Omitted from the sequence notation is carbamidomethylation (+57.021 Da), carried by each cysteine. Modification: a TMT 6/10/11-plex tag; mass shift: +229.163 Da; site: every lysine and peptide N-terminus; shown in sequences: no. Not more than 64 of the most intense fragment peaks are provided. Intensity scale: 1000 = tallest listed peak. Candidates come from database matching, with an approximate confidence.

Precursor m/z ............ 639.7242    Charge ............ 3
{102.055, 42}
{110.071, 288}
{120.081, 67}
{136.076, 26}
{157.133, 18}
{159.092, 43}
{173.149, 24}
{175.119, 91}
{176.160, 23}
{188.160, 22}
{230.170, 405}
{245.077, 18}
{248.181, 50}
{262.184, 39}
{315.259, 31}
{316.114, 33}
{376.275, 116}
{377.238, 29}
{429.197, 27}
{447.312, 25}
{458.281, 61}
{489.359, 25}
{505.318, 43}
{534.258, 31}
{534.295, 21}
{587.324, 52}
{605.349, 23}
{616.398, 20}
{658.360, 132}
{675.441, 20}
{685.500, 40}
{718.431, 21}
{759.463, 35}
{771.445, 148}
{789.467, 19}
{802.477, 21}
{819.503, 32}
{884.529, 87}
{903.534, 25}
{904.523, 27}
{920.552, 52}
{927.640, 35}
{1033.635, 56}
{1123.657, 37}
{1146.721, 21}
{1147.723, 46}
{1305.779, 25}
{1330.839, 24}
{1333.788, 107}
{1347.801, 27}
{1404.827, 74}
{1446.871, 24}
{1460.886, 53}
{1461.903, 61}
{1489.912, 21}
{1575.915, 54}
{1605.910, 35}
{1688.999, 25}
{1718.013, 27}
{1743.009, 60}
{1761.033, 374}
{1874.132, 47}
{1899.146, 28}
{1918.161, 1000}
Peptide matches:
1) IDEAILITWTKR | firm, 99%
Chemical formula: C83[13C]8H151N19[15N]2O23
Theoretical neutral mass: 1916.1501 Da
Precursor mass error: +0.4 ppm
Intensity explained: 29%
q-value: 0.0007
Protein match: Hexokinase-1 (HK1, P19367)
Organism: Homo sapiens
Observed mass: 1916.151 Da
Order taken from the database: I1-D2, W9-K11
Annotation:
{102.055, 42} Imm-E
{110.071, 288} none
{120.081, 67} none
{136.076, 26} none
{157.133, 18} none
{159.092, 43} Imm-W
{173.149, 24} none
{175.119, 91} y1
{176.160, 23} none
{188.160, 22} none
{230.170, 405} intact tag
{245.077, 18} none
{248.181, 50} none
{262.184, 39} none
{315.259, 31} a1
{316.114, 33} none
{376.275, 116} none
{377.238, 29} none
{429.197, 27} none
{447.312, 25} none
{458.281, 61} b2
{489.359, 25} none
{505.318, 43} none
{534.258, 31} none
{534.295, 21} none
{587.324, 52} b3
{605.349, 23} none
{616.398, 20} y3-NH3
{658.360, 132} b4
{675.441, 20} none
{685.500, 40} none
{718.431, 21} none
{759.463, 35} none
{771.445, 148} b5
{789.467, 19} none
{802.477, 21} y4-NH3
{819.503, 32} y4
{884.529, 87} b6
{903.534, 25} none
{904.523, 27} none
{920.552, 52} y5
{927.640, 35} none
{1033.635, 56} y6
{1123.657, 37} none
{1146.721, 21} y7
{1147.723, 46} none
{1305.779, 25} none
{1330.839, 24} y9
{1333.788, 107} none
{1347.801, 27} none
{1404.827, 74} none
{1446.871, 24} none
{1460.886, 53} none
{1461.903, 61} none
{1489.912, 21} none
{1575.915, 54} none
{1605.910, 35} none
{1688.999, 25} none
{1718.013, 27} none
{1743.009, 60} none
{1761.033, 374} none
{1874.132, 47} none
{1899.146, 28} none
{1918.161, 1000} none

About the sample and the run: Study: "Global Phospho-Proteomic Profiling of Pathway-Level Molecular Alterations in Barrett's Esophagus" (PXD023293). Sample organism: Homo sapiens. Experimental condition: material: esophageal biopsy; multiplexed: Barrett's esophagus, paired adjacent normal and non-Barrett's control biopsies. Digestion of the proteins employed trypsin. What were the spectra measured on? Q Exactive HF-X. Fragment m/z values are singly charged equivalents where a charge could be assigned, and as recorded otherwise.